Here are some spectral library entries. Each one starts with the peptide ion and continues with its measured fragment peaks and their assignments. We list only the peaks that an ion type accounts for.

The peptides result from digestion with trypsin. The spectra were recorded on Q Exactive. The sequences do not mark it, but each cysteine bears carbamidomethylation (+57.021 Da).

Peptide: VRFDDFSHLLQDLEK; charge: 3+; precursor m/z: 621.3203
	129.102 = 77 [y1-H2O]
	130.086 = 93 [y1-NH3]
	147.113 = 99 [y1]
	239.150 = 15 [b2-NH3]
	244.093 = 14 [internal QD]
	251.150 = 12 [internal HL]
	258.145 = 58 [y2-H2O]
	263.102 = 11 [internal FD]
	276.156 = 24 [y2]
	357.177 = 21 [internal LQD]
	389.240 = 19 [y3]
	504.266 = 14 [y4]
	518.273 = 21 [b4]
	632.326 = 24 [y5]
	633.300 = 100 [b5]
	745.409 = 57 [y6]
	780.366 = 17 [b6]
	858.492 = 46 [y7]
	867.399 = 96 [b7]
	1004.459 = 19 [b8]
How sure: confident

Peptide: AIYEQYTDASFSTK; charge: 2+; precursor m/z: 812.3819
	129.102 = 5 [y1-H2O]
	136.076 = 100 [immonium Y]
	147.113 = 9 [y1]
	157.134 = 56 [a2]
	185.129 = 27 [b2]
	265.119 = 19 [internal YT]
	293.113 = 19 [internal YE]
	335.193 = 16 [y3]
	348.191 = 6 [b3]
	421.171 = 14 [internal YEQ]
	482.261 = 5 [y4]
	569.292 = 8 [y5]
	640.330 = 20 [y6]
	755.356 = 6 [y7]
	856.404 = 16 [y8]
	1019.466 = 20 [y9]
	1129.507 = 5 [y10-H2O]
How sure: confident